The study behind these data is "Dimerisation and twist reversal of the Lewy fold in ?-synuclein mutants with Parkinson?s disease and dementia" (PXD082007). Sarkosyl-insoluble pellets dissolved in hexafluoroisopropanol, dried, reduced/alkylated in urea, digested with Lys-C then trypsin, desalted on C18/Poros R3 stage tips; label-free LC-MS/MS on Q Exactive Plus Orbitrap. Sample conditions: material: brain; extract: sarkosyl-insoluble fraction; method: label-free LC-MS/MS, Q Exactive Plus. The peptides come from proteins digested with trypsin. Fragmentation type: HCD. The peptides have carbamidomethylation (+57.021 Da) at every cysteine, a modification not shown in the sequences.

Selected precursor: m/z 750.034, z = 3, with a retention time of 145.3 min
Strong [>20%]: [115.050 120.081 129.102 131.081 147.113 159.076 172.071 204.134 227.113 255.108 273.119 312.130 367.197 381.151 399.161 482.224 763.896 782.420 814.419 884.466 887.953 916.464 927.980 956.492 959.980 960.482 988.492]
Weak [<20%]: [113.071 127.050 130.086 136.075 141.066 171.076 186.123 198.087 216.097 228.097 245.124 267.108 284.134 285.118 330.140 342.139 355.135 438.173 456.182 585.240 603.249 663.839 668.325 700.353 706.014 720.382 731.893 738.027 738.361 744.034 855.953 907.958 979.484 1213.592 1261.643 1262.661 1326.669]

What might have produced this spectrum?
GGGTGSGFTSLLM(ox)ERLSVDYGK
Conf.: almost certain

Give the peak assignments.
147.113	y1
204.134	y2
367.197	y3
482.224	y4
668.325	y6
1213.592	y10
1326.669	y11
663.839	y11^2+
720.382	y12^2+
763.896	y13^2+
814.419	y14^2+
887.953	y15^2+
916.464	y16^2+
959.980	y17^2+
988.492	y18^2+
115.050	b2
172.071	b3
273.119	b4
330.140	b5
129.102	y1-H2O
130.086	y1-NH3
186.123	y2-H2O
731.893	y13-CH4SO^2+
782.420	y14-CH4SO^2+
855.953	y15-CH4SO^2+
884.466	y16-CH4SO^2+
907.958	y16-NH3^2+
927.980	y17-CH4SO^2+
956.492	y18-CH4SO^2+
979.484	y18-H2O^2+
255.108	b4-H2O
312.130	b5-H2O
399.161	b6-H2O
456.182	b7-H2O
603.249	b8-H2O
245.124	a4
744.034	p-H2O^3+
131.081	internal-GT-CO
141.066	internal-GT-H2O
159.076	internal-GT
198.087	internal-GGT-H2O
216.097	internal-GGT
120.081	immonium F
136.075	immonium Y
960.482	y17^2+ isotope